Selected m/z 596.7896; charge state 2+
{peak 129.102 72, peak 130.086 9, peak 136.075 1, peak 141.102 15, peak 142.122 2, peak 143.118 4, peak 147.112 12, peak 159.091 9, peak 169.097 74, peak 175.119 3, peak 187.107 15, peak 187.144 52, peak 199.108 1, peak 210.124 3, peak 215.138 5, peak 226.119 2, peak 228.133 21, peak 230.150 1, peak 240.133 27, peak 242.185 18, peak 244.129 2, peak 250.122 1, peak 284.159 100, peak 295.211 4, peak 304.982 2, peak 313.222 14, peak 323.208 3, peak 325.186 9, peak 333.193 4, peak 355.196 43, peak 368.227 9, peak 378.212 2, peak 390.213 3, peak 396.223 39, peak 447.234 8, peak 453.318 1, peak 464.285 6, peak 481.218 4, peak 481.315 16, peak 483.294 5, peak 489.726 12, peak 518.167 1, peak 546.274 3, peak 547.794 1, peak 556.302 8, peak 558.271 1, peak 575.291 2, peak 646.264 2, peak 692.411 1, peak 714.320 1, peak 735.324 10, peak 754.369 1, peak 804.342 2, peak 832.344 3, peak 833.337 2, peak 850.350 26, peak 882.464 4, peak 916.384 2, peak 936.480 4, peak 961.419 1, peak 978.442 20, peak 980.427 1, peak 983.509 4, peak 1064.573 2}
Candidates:
* TLKDC(+57.02)QGGWK	confident
Mods: carbamidomethylation on C5
Cleavages seen: 8 of 9
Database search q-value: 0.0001
Protein: Scm polycomb group protein like 2 (Scml2, B1AVB3)
Protein positions: 291-300
Taxon: Mus musculus
Order not fixed by the main ion series: T1-L2
Fragment annotation:
y1-H2O 129.102
y1-NH3 130.086
y1 147.112
Imm-W 159.091
a2 187.144
b2 215.138
y2 333.193
y3 390.213
y4 447.234
y8-NH3²⁺ 481.218
y8²⁺ 489.726
y5-NH3 558.271
y5 575.291
y6 735.324
y7-H2O 832.344
y7 850.350
y8-NH3 961.419
y8 978.442

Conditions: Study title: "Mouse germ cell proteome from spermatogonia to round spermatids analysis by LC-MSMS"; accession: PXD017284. Sample origin: Mus musculus. Experimental condition: material: male germ cells; fraction: fraction 2. Proteolysis: trypsin. Spectra were recorded on Q Exactive HF using HCD fragmentation.